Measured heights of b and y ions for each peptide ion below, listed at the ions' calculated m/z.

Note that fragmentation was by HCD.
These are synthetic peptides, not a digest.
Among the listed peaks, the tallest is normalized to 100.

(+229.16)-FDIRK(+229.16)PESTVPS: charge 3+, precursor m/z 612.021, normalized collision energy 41
- 203.103:81 [y2]
- 302.171:1 [y3]
- 377.239:9 [b1]
- 381.229:2 [b4^2+]
- 492.266:100 [b2]
- 559.858:4 [b5^2+]
- 605.350:3 [b3]
- 671.898:16 [y10^2+]
- 672.906:11 [b7^2+]
- 716.422:10 [b8^2+]
- 729.412:2 [y11^2+]
- 761.451:4 [b4]
- 766.945:16 [b9^2+]
- 816.480:3 [b10^2+]

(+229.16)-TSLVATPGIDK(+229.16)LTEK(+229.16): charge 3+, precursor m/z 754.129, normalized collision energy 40
- 331.218:45 [b1]
- 376.276:51 [y1]
- 418.250:73 [b2]
- 505.318:22 [y2]
- 531.334:100 [b3]
- 538.858:86 [y5^2+]
- 596.371:11 [y6^2+]
- 606.366:41 [y3]
- 630.402:86 [b4]
- 652.913:5 [y7^2+]
- 681.424:5 [y8^2+]
- 701.440:74 [b5]
- 719.450:24 [y4]
- 729.950:53 [y9^2+]
- 771.469:10 [b11^2+]
- 780.474:11 [y10^2+]
- 802.487:41 [b6]
- 815.993:10 [y11^2+]
- 828.011:4 [b12^2+]
- 865.527:7 [y12^2+]
- 878.535:2 [b13^2+]
- 899.540:1 [b7]
- 922.069:2 [y13^2+]
- 943.056:3 [b14^2+]
- 956.561:6 [b8]
- 965.585:3 [y14^2+]
- 1069.646:2 [b9]
- 1076.708:9 [y5]
- 1184.672:9 [b10]
- 1191.735:6 [y6]
- 1361.840:4 [y8]
- 1458.893:19 [y9]
- 1559.941:3 [y10]
- 1630.978:4 [y11]

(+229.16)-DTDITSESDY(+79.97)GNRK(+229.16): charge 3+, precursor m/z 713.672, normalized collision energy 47
- 266.692:2 [y2^2+]
- 323.714:1 [y3^2+]
- 345.197:28 [b1]
- 352.224:1 [y4^2+]
- 376.276:24 [y1]
- 446.245:8 [b2]
- 473.739:13 [y5^2+]
- 561.272:100 [b3]
- 574.769:2 [y7^2+]
- 674.356:17 [b4]
- 775.404:8 [b5]
- 862.436:4 [b6]
- 946.471:2 [y5]
- 991.478:3 [b7]
- 1193.537:3 [b9]
- 1277.573:1 [y8]

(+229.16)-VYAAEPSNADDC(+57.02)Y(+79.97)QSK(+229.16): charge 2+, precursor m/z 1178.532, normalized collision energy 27
- 329.239:28 [b1]
- 376.276:14 [y1]
- 463.308:11 [y2]
- 492.302:21 [b2]
- 563.339:23 [b3]
- 591.366:4 [y3]
- 634.376:30 [b4]
- 763.419:100 [b5]
- 947.504:5 [b7]
- 994.427:20 [y5]
- 1014.416:7 [y15^2+]
- 1061.547:5 [b8]
- 1109.454:22 [y6]
- 1224.481:8 [y7]
- 1247.611:13 [b10]
- 1362.637:12 [b11]
- 1496.593:5 [y10]
- 1593.645:37 [y11]
- 1793.725:5 [y13]

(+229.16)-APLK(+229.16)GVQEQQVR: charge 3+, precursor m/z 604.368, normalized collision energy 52
- 175.119:82 [y1]
- 274.187:16 [y2]
- 301.207:100 [b1]
- 398.260:19 [b2]
- 402.246:11 [y3]
- 434.805:20 [b4^2+]
- 463.315:49 [b5^2+]
- 511.344:15 [b3]
- 512.850:22 [b6^2+]
- 530.305:31 [y4]
- 576.879:11 [b7^2+]
- 641.400:7 [b8^2+]
- 659.347:9 [y5]
- 787.406:11 [y6]
- 886.474:5 [y7]
- 925.624:4 [b5]
- 943.496:23 [y8]

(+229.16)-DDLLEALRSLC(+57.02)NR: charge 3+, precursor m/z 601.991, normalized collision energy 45
- 175.119:32 [y1]
- 289.162:7 [y2]
- 345.197:20 [b1]
- 449.193:12 [y3]
- 459.751:3 [y7^2+]
- 460.224:100 [b2]
- 495.269:19 [y8^2+]
- 559.790:2 [y9^2+]
- 562.277:9 [y4]
- 573.308:77 [b3]
- 578.332:4 [b8^2+]
- 621.848:5 [b9^2+]
- 649.309:31 [y5]
- 672.874:12 [y11^2+]
- 678.390:3 [b10^2+]
- 686.392:36 [b4]
- 730.388:7 [y12^2+]
- 815.435:33 [b5]
- 886.472:12 [b6]
- 999.556:2 [b7]

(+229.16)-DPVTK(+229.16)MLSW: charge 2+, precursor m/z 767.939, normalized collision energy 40
- 205.097:4 [y1]
- 292.129:4 [y2]
- 345.197:100 [b1]
- 442.250:6 [b2]
- 500.316:22 [b5^2+]
- 541.318:12 [b3]
- 565.836:30 [b6^2+]
- 622.378:19 [b7^2+]
- 642.366:7 [b4]
- 665.894:9 [b8^2+]
- 893.512:6 [y5]
- 994.559:9 [y6]
- 1093.628:1 [y7]
- 1130.664:1 [b6]
- 1190.681:21 [y8]

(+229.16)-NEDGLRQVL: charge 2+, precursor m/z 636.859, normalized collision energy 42
- 132.102:16 [y1]
- 231.170:14 [y2]
- 344.213:36 [b1]
- 359.229:3 [y3]
- 457.748:50 [b6^2+]
- 473.256:31 [b2]
- 515.330:8 [y4]
- 521.778:15 [b7^2+]
- 571.312:4 [b8^2+]
- 588.283:95 [b3]
- 645.304:86 [b4]
- 685.436:100 [y6]
- 758.388:39 [b5]
- 800.462:11 [y7]
- 914.489:6 [b6]
- 929.505:6 [y8]

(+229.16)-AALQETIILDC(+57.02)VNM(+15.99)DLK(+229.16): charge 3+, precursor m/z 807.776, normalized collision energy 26
- 376.276:78 [y1]
- 433.236:22 [y5^2+]
- 485.328:11 [b3]
- 489.360:42 [y2]
- 562.786:23 [y7^2+]
- 604.387:47 [y3]
- 676.841:20 [y9^2+]
- 742.430:16 [b5]
- 751.422:34 [y4]
- 843.477:46 [b6]
- 865.465:100 [y5]
- 956.561:76 [b7]
- 964.534:23 [y6]
- 1069.646:61 [b8]
- 1124.564:18 [y7]
- 1182.729:25 [b9]
- 1239.591:34 [y8]
- 1297.756:20 [b10]
- 1352.675:20 [y9]

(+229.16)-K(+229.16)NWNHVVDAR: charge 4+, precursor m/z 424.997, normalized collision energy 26
- 175.119:4 [y1]
- 246.156:71 [y2]
- 280.164:3 [y5^2+]
- 348.693:5 [y6^2+]
- 351.239:4 [b2^2+]
- 361.183:15 [y3]
- 380.222:47 [b5^3+]
- 413.245:16 [b6^3+]
- 444.279:6 [b3^2+]
- 446.268:3 [b7^3+]
- 460.251:64 [y4]
- 484.610:22 [b8^3+]
- 501.300:100 [b4^2+]
- 508.289:1 [b9^3+]
- 559.320:24 [y5]
- 569.830:80 [b5^2+]
- 619.364:1 [b6^2+]
- 696.379:2 [y6]
- 1001.593:2 [b4]

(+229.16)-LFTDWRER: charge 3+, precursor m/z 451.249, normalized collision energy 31
- 175.119:5 [y1]
- 304.162:2 [y2]
- 323.675:100 [y4^2+]
- 343.254:5 [b1]
- 490.323:4 [b2]
- 505.246:1 [y7^2+]
- 589.314:1 [b7^2+]
- 591.370:2 [b3]
- 706.397:39 [b4]